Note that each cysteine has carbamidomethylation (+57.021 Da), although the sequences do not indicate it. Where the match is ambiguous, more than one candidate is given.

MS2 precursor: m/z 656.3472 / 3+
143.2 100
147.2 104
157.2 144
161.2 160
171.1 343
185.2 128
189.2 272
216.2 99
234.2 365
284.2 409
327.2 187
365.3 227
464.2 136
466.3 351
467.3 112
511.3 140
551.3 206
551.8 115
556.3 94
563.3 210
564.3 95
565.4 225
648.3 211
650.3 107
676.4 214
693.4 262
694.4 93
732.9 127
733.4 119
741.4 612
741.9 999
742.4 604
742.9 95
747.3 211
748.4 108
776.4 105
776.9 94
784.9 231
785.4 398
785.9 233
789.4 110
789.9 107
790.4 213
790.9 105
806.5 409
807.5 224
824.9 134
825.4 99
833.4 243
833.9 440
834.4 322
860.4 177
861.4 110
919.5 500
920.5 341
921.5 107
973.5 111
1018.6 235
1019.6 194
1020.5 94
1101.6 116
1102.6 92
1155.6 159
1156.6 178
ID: STLPSPNDHVILQVTMSK
Reliability: 0.99
Chemical formula: C85H143N23O28S
Error: +0.2 ppm
Share of listed intensity explained: 50%
Bond coverage: 14 of 17
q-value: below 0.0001
From protein: Extracellular solute-binding protein, family 3 (Tery_1998, Q113S7)
Stretches of unproven order: S1-T2, P6-D8
Peak identities:
147.2: y1
161.2: a2
171.1: b2-H2O
189.2: b2
216.2: y2-H2O
234.2: y2
284.2: b3-H2O
365.3: y3
466.3: y4
467.3: y4 isotope
556.3: y15+++
565.4: y5
676.4: y6-NH3
693.4: y6
694.4: y6 isotope
741.4: y13++
785.4: y14++
789.4: y7-NH3
806.5: y7
807.5: y7 isotope
833.9: y15++
919.5: y8
920.5: y8 isotope
1018.6: y9
1019.6: y9 isotope
1155.6: y10

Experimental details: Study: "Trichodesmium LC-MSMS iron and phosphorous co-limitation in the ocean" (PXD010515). Origin (species): Trichodesmium erythraeum IMS101. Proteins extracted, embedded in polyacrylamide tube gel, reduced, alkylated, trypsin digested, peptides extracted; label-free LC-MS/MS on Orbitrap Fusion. Sample details: strain: IMS101. Digestion protease: trypsin. Spectra were acquired on Orbitrap Fusion. Fragment masses are of low resolution, good to about 0.5 m/z.